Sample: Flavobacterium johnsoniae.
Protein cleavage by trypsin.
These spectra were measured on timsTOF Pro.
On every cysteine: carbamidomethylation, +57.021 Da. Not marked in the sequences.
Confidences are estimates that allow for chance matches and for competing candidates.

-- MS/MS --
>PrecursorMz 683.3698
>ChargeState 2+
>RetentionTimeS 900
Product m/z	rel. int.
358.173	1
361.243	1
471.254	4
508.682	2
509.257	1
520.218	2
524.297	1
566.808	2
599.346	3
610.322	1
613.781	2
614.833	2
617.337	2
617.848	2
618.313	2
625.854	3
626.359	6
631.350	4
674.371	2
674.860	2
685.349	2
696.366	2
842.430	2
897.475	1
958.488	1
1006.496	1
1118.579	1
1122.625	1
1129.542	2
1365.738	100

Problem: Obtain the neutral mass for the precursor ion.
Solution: From (m/z − 1.00728) × 2 we get 1364.725 Da.

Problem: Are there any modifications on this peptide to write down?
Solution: No, there is none to report.

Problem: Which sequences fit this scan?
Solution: DKNLKNEYLTK
Match confidence: near certain, 99%

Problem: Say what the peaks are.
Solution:
ion	m/z
y3	361.243
y4	524.297
y9	1122.625
y10²⁺	625.854
b3	358.173
b4	471.254
b5	599.346
b7	842.430
b9	1118.579
b10²⁺	610.322
y10-NH3²⁺	617.337
b6-NH3	696.366
parent-H2O²⁺	674.371
parent-NH3²⁺	674.860
parent	1365.738